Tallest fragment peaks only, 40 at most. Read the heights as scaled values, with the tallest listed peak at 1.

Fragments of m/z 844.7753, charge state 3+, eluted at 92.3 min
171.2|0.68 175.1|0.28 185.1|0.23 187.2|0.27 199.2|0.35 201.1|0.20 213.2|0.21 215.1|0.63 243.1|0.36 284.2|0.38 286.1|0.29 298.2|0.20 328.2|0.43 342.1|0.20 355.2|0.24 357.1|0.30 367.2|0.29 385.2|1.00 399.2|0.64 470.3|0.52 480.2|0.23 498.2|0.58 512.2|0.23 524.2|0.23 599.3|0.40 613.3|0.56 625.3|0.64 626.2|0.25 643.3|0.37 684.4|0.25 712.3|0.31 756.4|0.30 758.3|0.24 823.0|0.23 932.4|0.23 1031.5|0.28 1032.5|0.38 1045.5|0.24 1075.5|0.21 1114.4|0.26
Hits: none found
Neutral mass: 2531.304 Da

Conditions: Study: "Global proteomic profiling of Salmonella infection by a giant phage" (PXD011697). Derived from Salmonella phage SPN3US. Sample conditions: material: cells; medium: M9CA medium with glucose. Proteins were cut into peptides with trypsin. Spectra from Orbitrap Fusion Lumos. Fragment masses are of low resolution, good to about 0.5 m/z.